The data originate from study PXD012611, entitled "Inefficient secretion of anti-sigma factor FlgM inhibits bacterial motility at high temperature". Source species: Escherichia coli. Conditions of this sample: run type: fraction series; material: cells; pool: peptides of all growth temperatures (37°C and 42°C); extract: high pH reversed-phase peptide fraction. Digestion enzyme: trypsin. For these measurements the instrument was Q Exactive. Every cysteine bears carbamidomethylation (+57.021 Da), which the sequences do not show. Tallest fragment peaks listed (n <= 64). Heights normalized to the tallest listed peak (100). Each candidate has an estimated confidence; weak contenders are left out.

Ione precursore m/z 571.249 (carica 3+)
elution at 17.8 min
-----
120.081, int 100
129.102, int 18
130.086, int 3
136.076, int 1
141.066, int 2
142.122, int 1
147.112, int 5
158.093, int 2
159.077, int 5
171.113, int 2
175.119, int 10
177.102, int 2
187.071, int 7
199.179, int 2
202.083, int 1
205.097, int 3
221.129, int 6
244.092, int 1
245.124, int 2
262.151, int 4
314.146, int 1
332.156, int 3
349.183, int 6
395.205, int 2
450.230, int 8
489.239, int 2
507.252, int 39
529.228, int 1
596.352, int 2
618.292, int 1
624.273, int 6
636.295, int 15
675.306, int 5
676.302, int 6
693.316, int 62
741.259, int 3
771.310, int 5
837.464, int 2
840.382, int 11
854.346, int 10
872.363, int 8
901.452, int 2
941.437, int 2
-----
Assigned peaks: y1 +R 175.119, y2 +S 262.151, y3 +S 349.183, y4 +T 450.230, y5 +G 507.252, y6 +E 636.295, y7 +G 693.316, y8 +F 840.382, y9 +T 941.437, b2 +LG 171.113, b4 +SH 395.205, b6 +ND 624.273, b7 +M(+15.99) 771.310, b8 +T 872.363, y1-NH3 158.093, y2-NH3 245.124, y3-NH3 332.156, y5-H2O 489.239, y7-H2O 675.306, b8-H2O 854.346, int. GT-H2O 141.066, int. GT 159.077, int. FG-CO 177.102, int. GE 187.071, int. FG 205.097, int. GEG 244.092, Imm-F 120.081
Best candidate: LGSHNDM(+15.99)TFGEGTSSR
Confidence: confident, 99%
Mods: oxidation on M7
Chemical formula: C68H106N22O28S
Theoretical neutral mass: 1710.7268 Da
Matched intensity: 86%
Cleavages seen: 12 of 15
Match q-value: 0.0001